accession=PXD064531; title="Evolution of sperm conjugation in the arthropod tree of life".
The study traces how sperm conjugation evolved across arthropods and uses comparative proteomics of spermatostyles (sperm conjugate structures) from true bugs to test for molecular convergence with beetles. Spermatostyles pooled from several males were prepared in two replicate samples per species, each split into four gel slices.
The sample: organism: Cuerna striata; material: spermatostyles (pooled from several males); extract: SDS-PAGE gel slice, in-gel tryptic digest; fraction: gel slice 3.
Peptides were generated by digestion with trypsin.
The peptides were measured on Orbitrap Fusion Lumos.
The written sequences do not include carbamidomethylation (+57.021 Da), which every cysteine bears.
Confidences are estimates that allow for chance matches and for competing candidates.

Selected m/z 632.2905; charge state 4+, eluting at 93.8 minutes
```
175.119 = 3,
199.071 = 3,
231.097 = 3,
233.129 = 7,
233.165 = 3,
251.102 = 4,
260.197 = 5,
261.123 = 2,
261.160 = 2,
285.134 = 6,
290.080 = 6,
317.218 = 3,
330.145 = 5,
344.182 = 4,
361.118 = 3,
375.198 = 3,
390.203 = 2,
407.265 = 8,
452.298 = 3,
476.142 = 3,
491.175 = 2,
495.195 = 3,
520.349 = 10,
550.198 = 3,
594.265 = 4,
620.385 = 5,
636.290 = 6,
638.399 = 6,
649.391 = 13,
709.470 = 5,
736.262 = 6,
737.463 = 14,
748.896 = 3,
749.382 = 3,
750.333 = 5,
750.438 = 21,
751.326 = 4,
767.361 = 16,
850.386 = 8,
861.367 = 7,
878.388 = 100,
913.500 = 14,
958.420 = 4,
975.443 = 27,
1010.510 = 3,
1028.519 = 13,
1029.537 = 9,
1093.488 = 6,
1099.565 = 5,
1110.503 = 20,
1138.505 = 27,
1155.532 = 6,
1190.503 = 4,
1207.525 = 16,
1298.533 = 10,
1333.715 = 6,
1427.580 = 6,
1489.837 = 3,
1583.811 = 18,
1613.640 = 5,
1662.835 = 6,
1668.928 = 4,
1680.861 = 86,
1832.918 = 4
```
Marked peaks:
ion	m/z
y2	260.197
y3	407.265
y4	520.349
y5	649.391
y6	750.438
y7	913.500
y8	1028.519
y9	1099.565
b2	285.134
b5	636.290
b6	750.333
b7	878.388
b8	975.443
b9	1138.505
b10	1298.533
b11	1427.580
b13	1613.640
y8-H2O	1010.510
b7-NH3	861.367
b8-NH3	958.420
a9	1110.503
int TE	231.097
int PY-CO	233.129
int LF-CO	233.165
int PY	261.123
int LF	261.160
int CE	290.080
int TEL	344.182
int CEA	361.118
int ELF	390.203
int CEAD	476.142
int HDNQ	495.195
int PYCE	550.198
int PYCEAD	736.262
Top hit: FHVHDNQPYCEADYTELFLK
Posterior probability: 99%
Other contenders: none
Chemical formula: C115H160N28O35S
Mass error: +0.3 ppm
Matched intensity: 58%
Bond coverage: 15 of 19
Protein match: LIM zinc-binding domain-containing protein (g.16566, A0A1B6FL25)
Likely also present: RPVVVSVIANPSHLESINPVVIGK (4+, m/z 631.87): y3 317.218, b4 452.298, b6 638.399, b7 737.463, y14 1489.837